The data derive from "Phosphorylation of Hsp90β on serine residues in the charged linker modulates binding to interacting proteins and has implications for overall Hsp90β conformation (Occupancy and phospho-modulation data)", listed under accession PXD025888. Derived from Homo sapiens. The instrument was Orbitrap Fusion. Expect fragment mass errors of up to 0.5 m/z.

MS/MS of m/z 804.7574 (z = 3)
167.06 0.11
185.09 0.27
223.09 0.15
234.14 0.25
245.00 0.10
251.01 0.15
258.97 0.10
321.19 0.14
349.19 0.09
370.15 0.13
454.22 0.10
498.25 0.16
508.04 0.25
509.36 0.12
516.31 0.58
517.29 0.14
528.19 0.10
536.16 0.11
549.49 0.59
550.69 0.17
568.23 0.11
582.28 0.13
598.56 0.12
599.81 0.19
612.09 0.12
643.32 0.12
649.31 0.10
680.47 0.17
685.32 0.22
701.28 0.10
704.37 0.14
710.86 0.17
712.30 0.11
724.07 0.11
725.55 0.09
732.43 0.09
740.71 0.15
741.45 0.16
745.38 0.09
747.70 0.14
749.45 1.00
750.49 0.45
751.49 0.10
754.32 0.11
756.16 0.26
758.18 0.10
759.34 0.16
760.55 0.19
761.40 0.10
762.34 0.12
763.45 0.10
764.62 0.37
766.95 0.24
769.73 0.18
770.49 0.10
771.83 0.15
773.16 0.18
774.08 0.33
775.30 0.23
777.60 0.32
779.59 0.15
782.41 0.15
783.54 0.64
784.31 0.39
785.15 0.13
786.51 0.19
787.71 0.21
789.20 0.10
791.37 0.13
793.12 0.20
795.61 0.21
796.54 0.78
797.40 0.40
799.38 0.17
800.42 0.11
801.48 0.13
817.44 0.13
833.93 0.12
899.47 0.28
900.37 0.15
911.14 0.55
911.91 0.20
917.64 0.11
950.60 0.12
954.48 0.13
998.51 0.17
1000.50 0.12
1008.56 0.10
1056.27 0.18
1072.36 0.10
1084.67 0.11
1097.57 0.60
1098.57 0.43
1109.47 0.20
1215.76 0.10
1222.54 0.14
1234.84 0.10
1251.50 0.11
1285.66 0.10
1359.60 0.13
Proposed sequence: M[Oxidation]PGGPK[Label:13C(6)15N(2)]PGGGPGLSTPGGHPK[Label:13C(6)15N(2)]PPHR[Label:13C(6)15N(4)]
Confidence in the match: 98%
Modified residues: oxidation on M1, a heavy SILAC label on K6, a heavy SILAC label on K21 and a heavy SILAC label on R25
Molecular formula: C86[13C]18H164N26[15N]8O29S
Precursor mass error: +0.5 ppm
Bonds covered: 11 of 24
From protein: Splicing factor, proline- and glutamine-rich (SFPQ, P23246)
Observed mass: 2411.250 Da
Order not fixed by the main ion series: M1-P2, G4-K6, P7-G8, G9-G12, S14-T15, G17-H19, P20-K21, P22-H24
Annotation: 167.06 -> y1-H2O, 185.09 -> y1, 245.00 -> b2, 498.25 -> y4-H2O, 508.04 -> b12 2+, 516.31 -> y4, 517.29 -> y4 iso1, 549.49 -> y10 2+, 643.32 -> y12 2+, 732.43 -> y6-NH3, 749.45 -> y6, 750.49 -> y6 iso1, 796.54 -> y16-H2O 2+, 833.93 -> y17 2+, 911.14 -> y19 2+, 1000.50 -> y9, 1056.27 -> y22 2+, 1084.67 -> y23 2+, 1097.57 -> y10, 1098.57 -> y10 iso1, 1285.66 -> y12